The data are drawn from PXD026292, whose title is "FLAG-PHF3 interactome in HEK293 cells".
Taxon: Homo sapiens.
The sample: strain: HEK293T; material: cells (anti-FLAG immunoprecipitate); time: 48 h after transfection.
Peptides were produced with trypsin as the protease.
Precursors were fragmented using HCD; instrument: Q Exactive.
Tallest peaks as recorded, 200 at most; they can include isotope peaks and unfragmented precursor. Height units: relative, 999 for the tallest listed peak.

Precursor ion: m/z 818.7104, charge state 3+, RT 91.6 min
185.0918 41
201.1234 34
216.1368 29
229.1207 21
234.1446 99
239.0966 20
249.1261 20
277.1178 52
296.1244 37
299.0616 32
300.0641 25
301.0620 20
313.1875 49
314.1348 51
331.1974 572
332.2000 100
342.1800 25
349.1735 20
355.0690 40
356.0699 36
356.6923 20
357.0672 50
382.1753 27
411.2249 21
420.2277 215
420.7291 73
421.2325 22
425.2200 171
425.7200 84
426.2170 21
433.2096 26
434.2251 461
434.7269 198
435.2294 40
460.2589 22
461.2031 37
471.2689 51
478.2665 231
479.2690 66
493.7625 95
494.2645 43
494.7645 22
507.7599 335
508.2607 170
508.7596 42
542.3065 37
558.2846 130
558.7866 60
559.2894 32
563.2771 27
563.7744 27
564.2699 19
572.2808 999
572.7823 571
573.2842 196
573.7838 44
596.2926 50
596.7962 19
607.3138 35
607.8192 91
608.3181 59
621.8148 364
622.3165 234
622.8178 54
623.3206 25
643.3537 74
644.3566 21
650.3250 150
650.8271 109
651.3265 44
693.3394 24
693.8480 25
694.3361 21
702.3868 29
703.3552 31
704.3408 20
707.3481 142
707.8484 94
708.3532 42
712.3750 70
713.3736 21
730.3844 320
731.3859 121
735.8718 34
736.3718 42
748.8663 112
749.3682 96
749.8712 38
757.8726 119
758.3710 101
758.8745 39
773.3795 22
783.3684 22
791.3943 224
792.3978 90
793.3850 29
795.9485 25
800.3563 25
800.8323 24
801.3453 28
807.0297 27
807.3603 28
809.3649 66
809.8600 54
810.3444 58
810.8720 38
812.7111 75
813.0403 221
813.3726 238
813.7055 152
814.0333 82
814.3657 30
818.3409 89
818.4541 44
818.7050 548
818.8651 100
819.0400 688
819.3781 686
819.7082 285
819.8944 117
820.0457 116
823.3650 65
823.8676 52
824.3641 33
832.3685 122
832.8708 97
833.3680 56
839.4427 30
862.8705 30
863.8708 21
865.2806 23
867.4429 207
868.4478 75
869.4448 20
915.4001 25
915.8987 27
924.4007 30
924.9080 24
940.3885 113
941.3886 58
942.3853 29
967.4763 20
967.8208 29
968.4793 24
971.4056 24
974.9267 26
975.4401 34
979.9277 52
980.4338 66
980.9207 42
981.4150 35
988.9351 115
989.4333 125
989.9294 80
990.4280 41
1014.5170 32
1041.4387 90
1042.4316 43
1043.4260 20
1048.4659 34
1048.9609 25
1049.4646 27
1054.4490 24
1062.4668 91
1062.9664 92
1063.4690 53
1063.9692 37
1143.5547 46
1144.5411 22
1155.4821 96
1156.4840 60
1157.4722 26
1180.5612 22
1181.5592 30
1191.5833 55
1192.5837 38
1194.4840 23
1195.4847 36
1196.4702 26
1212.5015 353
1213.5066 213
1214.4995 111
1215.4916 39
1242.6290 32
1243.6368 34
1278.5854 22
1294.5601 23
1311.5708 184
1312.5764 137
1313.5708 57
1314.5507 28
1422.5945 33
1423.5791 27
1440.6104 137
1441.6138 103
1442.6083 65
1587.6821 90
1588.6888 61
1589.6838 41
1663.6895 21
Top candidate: RGSAVATSHFEVGNTC(mmts)PSEFPSK
Probability correct: 99%
Next best: none in contention
Mods: methylthio (MMTS) blocking on C16 | Molecular formula: C104H160N30O35S2 | Monoisotopic mass: 2453.1104 Da | Mass error: -0.4 ppm | Share of listed intensity explained: 81% | Bond coverage: 16 of 22 | Protein match: PHD finger protein 3 (PHF3, Q92576) | Organism: Homo sapiens
Annotated peaks:
* 185.09 = internal PS
* 216.14 = y(2)-H2O
* 234.14 = y(2)
* 277.12 = internal FE
* 296.12 = internal PSE-H2O
* 313.19 = y(3)-H2O
* 314.13 = internal PSE
* 331.20 = y(3)
* 332.20 = y(3) M+1
* 356.69 = b(8)-H2O^2
* 425.22 = b(9)-H2O^2
* 425.72 = b(9)-H2O^2 M+1
* 433.21 = internal FEVG
* 434.23 = b(9)^2
* 434.73 = b(9)^2 M+1
* 435.23 = b(9)^2 M+2
* 460.26 = y(4)-H2O
* 461.20 = internal PSEF
* 471.27 = b(5)
* 478.27 = y(4)
* 479.27 = y(4) M+1
* 507.76 = b(10)^2
* 508.26 = b(10)^2 M+1
* 508.76 = b(10)^2 M+2
* 542.31 = b(6)
* 563.28 = b(11)-H2O^2
* 563.77 = b(11)-H2O^2 M+1
* 572.28 = b(11)^2
* 572.78 = b(11)^2 M+1
* 573.28 = b(11)^2 M+2
* 573.78 = b(11)^2 M+3
* 607.31 = y(5)
* 621.81 = b(12)^2
* 622.32 = b(12)^2 M+1
* 622.82 = b(12)^2 M+2
* 623.32 = b(12)^2 M+3
* 643.35 = b(7)
* 644.36 = b(7) M+1
* 650.33 = b(13)^2
* 650.83 = b(13)^2 M+1
* 651.33 = b(13)^2 M+2
* 702.39 = a(8)
* 707.35 = b(14)^2
* 707.85 = b(14)^2 M+1
* 708.35 = b(14)^2 M+2
* 712.38 = b(8)-H2O
* 713.37 = b(8)-H2O M+1
* 730.38 = b(8)
* 731.39 = b(8) M+1
* 748.87 = b(15)-H2O^2
* 749.37 = b(15)-H2O^2 M+1
* 749.87 = b(15)-H2O^2 M+2
* 757.87 = b(15)^2
* 758.37 = b(15)^2 M+1
* 758.87 = b(15)^2 M+2
* 773.38 = y(7)-H2O
* 791.39 = y(7)
* 792.40 = y(7) M+1
* 812.71 = precursor-H2O^3
* 813.04 = precursor-NH3^3
* 813.37 = precursor-NH3^3 M+1
* 813.71 = precursor-NH3^3 M+2
* 814.03 = precursor-NH3^3 M+3
* 818.71 = precursor^3
* 819.04 = precursor^3 M+1
* 819.38 = precursor^3 M+2
* 819.71 = precursor^3 M+3
* 823.37 = b(16)-H2O^2
* 823.87 = b(16)-H2O^2 M+1
* 824.36 = b(16)-H2O^2 M+2
* 832.37 = b(16)^2
* 832.87 = b(16)^2 M+1
* 833.37 = b(16)^2 M+2
* 839.44 = a(9)
* 862.87 = y(15)^2
* 867.44 = b(9)
* 868.45 = b(9) M+1
* 869.44 = b(9) M+2
* 915.40 = b(18)-H2O^2
* 915.90 = b(18)-H2O^2 M+1
* 940.39 = y(8)
* 941.39 = y(8) M+1
* 942.39 = y(8) M+2
* 979.93 = b(19)-H2O^2
* 980.43 = b(19)-H2O^2 M+1
* 988.94 = b(19)^2
* 989.43 = b(19)^2 M+1
* 989.93 = b(19)^2 M+2
* 990.43 = b(19)^2 M+3
* 1014.52 = b(10)
* 1041.44 = y(9)
* 1062.47 = b(20)^2
* 1062.97 = b(20)^2 M+1
* 1063.47 = b(20)^2 M+2
* 1063.97 = b(20)^2 M+3
* 1143.55 = b(11)
* 1155.48 = y(10)
* 1156.48 = y(10) M+1
* 1194.48 = y(11)-H2O
* 1195.48 = y(11)-NH3
* 1212.50 = y(11)
* 1213.51 = y(11) M+1
* 1214.50 = y(11) M+2
* 1242.63 = b(12)
* 1243.64 = b(12) M+1
* 1311.57 = y(12)
* 1312.58 = y(12) M+1
* 1313.57 = y(12) M+2
* 1422.59 = y(13)-H2O
* 1423.58 = y(13)-NH3
* 1440.61 = y(13)
* 1441.61 = y(13) M+1
* 1442.61 = y(13) M+2
* 1587.68 = y(14)
* 1588.69 = y(14) M+1
* 1589.68 = y(14) M+2